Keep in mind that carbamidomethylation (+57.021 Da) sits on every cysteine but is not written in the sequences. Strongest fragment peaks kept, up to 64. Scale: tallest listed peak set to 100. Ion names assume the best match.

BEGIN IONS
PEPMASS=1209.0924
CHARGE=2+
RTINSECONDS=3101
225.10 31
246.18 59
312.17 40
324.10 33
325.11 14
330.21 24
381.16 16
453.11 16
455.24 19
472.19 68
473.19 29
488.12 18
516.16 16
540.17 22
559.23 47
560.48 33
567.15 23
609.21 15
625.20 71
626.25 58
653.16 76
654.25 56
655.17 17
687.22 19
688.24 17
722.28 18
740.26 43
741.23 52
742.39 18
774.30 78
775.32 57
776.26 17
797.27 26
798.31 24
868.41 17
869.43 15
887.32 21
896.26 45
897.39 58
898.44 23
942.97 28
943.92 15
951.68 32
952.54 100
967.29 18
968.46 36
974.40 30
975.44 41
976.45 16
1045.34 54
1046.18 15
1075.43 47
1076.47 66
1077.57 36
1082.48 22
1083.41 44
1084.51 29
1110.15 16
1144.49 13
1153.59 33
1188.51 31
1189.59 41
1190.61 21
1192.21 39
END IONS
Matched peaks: [(246.18, "y_2 +AR"), (472.19, "y_4 +PE"), (559.23, "y_5 +S"), (687.22, "y_6 +Q"), (774.30, "y_7 +S"), (887.32, "y_8 +I"), (974.40, "y_9 +S"), (1075.43, "y_10 +T"), (1188.51, "y_11 +I"), (951.68, "y_18²⁺"), (330.21, "b_3 +ISE"), (516.16, "b_4 +W"), (653.16, "b_5 +H"), (740.26, "b_6 +S"), (797.27, "b_7 +G"), (896.26, "b_8 +V"), (967.29, "b_9 +A"), (1082.48, "b_10 +D"), (455.24, "y_4-NH3"), (312.17, "b_3-H2O"), (722.28, "b_6-H2O"), (488.12, "a_4"), (625.20, "a_5"), (868.41, "a_8"), (473.19, "y_4 M+1")]
Possible identities:
  ISEWHSGVADFITSISQSPEAR - very high, 99%
PTMs: none; Molecular formula: C106H161N29O36; Theoretical neutral mass: 2416.1659 Da; Mass error: +1.8 ppm; Bond coverage: 17 of 21; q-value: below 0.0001; Protein match: Pulcherriminic acid synthase (cypX, O34926); Residues: 154-175; Taxon: Bacillus subtilis

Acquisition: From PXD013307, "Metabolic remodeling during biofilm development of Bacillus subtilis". Sampled organism(s): Bacillus subtilis subsp. subtilis NCIB 3610 = ATCC 6051 = DSM 10. Sample details: strain: NCIB 3610; material: pellicle biofilm cells; time: 32 h. Peptides were produced with trypsin as the protease. The experiment used HCD for fragmentation. Low-resolution MS/MS; allow 0.5 m/z on fragment masses.